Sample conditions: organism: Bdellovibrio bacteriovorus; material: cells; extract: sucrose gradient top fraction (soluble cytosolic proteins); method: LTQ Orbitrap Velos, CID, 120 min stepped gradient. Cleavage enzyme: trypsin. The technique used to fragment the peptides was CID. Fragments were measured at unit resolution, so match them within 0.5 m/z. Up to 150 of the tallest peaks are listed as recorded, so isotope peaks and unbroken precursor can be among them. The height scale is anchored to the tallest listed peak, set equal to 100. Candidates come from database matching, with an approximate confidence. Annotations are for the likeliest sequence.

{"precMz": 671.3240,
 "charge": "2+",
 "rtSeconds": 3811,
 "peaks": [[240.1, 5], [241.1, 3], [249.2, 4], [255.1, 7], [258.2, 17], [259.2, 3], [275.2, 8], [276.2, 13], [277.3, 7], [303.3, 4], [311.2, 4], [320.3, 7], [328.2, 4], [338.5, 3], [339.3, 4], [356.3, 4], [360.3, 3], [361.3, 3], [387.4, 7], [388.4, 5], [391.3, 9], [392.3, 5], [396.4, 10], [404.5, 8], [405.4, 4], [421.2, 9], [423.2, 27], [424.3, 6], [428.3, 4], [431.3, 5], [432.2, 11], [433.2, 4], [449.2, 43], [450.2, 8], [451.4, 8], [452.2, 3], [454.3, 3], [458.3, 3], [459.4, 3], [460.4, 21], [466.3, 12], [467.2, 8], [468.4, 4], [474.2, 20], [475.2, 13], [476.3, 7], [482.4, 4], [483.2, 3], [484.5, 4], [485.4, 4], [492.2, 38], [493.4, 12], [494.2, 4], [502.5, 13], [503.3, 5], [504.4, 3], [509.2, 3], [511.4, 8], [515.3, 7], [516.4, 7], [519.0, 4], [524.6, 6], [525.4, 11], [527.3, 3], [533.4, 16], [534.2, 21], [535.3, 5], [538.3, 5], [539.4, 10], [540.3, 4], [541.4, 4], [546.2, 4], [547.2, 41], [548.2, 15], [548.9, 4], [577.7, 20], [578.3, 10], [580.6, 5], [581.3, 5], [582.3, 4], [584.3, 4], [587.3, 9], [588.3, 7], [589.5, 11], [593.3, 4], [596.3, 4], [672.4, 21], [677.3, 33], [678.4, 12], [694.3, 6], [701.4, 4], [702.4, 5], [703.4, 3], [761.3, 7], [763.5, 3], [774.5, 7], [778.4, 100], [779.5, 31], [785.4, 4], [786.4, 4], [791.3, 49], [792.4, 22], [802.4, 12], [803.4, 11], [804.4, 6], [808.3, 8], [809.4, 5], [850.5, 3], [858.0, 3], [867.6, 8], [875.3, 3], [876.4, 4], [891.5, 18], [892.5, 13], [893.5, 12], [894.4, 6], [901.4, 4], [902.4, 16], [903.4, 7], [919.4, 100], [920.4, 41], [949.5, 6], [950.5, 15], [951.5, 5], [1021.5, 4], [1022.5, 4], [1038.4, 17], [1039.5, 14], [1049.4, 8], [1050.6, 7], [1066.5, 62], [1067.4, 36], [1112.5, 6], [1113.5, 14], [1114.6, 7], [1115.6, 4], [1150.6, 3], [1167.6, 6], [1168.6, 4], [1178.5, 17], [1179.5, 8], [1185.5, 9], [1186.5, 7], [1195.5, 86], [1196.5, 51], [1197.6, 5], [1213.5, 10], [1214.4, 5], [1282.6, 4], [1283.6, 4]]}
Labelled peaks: 276.2: y2+ +EK | 423.2: y3+ +F | 778.4: y6+ +LNQ | 1185.5: y9+ +YED | 449.2: b3+ +RYE | 677.3: b5+ +DL | 791.3: b6+ +N | 919.4: b7+ +Q | 460.4: b7++ | 1066.5: b8+ +F | 1195.5: b9+ +E | 534.2: y4-NH3+ | 432.2: b3-NH3+ | 546.2: b4-H2O+ | 547.2: b4-NH3+ | 901.4: b7-H2O+ | 902.4: b7-NH3+ | 1049.4: b8-NH3+ | 1178.5: b9-NH3+ | 421.2: a3+ | 424.3: y3+ iso1 | 433.2: b3-NH3+ iso1 | 450.2: b3+ iso1 | 535.3: y4-NH3+ iso1 | 548.2: b4-NH3+ iso1 | 678.4: b5+ iso1 | 779.5: y6+ iso1 | 792.4: b6+ iso1 | 903.4: b7-NH3+ iso1 | 920.4: b7+ iso1 | 1050.6: b8-NH3+ iso1 | 1067.4: b8+ iso1 | 1179.5: b9-NH3+ iso1 | 1186.5: y9+ iso1 | 1196.5: b9+ iso1
Matches:
- RYEDLNQFEK	very high, 99%
Formula: C59H88N16O20
Monoisotopic mass: 1340.6361 Da
Share of listed intensity explained: 54%
Bond coverage: 8 of 9
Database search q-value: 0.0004
Protein: diguanylate cyclase (B9G79_00860, A0A1Z3N416)
Location: 229-238
Taxon: Bdellovibrio bacteriovorus
Order not shown by the fragments: Y2-E3